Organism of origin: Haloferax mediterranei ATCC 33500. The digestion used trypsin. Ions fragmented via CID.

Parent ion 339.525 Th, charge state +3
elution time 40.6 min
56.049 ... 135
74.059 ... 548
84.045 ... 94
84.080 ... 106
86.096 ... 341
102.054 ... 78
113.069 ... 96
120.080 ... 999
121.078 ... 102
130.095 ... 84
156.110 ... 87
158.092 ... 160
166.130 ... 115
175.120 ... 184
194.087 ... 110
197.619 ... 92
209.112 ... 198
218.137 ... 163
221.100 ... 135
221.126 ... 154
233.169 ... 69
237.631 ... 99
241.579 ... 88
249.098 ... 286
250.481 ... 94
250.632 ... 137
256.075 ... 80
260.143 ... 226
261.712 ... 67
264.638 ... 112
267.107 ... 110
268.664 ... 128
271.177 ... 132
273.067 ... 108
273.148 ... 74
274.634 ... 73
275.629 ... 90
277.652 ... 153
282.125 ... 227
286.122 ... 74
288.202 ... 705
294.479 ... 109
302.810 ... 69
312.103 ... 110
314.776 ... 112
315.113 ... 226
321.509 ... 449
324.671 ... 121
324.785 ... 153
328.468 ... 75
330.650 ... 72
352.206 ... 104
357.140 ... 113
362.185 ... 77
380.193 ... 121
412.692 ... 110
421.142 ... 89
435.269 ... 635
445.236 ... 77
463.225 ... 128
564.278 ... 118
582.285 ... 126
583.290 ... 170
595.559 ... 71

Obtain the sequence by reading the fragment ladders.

Since the precursor at m/z 339.525 has charge 3+, its neutral mass is 1015.553 Da.

In the y series, reading runs from the C-terminus and begins at water plus a proton (19.018):
y1 175.120: +156.102 = R
y2 288.202: +113.082 = L/I
y3 435.269: +147.067 = F
Step from the final y ion to the whole peptide (MH+): 581.29 = residues left unassigned

b ladder from the N-terminus, baseline proton = 1.007:
b2 267.107: +266.100 = possibly E + H (order not shown)
b3 380.193: +113.086 = L/I
b5 582.285: +202.092 = possibly A + M, or T + T (order not shown)
Last b ion to MH+ minus water: 416.26 = residues left unassigned

These singly charged ions give only part of the sequence: (266.100 Da)L(202.092 Da)FLR. Each L may be isoleucine.

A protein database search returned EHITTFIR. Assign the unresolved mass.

266.100 Da is EH, whose residues add up to 266.102.
202.092 Da is TT, whose residues add up to 202.095.
The peptide's calculated mass is 1015.545 Da.

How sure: secure
Matched peaks:
y1 +R 175.120
y2 +I 288.202
y3 +F 435.269
y3++ 218.137
y4++ +T 268.664
b2 +EH 267.107
b3 +I 380.193
b5 +TT 582.285
y1-NH3 158.092
y2-NH3 271.177
b2-H2O 249.098
b3-H2O 362.185
b4-H2O 463.225
b5-H2O 564.278
a1 102.054
immonium T 74.059
immonium E-H2O 84.045
immonium L/I 86.096
immonium F 120.080